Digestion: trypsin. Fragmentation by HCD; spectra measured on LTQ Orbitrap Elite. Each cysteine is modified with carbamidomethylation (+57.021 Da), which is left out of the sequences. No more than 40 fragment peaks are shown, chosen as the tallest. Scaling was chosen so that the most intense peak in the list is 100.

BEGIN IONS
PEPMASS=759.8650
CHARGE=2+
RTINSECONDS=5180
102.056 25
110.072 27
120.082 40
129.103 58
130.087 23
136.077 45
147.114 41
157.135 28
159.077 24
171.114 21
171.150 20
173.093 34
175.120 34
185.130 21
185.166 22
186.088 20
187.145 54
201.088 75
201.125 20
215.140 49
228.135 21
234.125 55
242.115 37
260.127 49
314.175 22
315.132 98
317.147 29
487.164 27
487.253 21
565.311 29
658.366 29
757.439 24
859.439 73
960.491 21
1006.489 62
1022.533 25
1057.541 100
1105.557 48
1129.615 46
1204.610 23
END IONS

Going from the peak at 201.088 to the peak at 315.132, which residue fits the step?
The difference is 114.044, which corresponds to asparagine (N), residue mass 114.043.

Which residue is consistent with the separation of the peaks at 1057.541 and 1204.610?
Delta = 147.069; match: phenylalanine (F) (residue mass 147.068).

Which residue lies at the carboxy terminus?
K (lysine).

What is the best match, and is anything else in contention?
1. AENFPTPNCDILK	0.90

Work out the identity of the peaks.
102.056 → imm(E)
120.082 → imm(F)
129.103 → y1-H2O
130.087 → y1-NH3
147.114 → y1
173.093 → a2
201.088 → b2
315.132 → b3
487.164 → int(PNCD)
859.439 → y7
960.491 → y8
1057.541 → y9
1204.610 → y10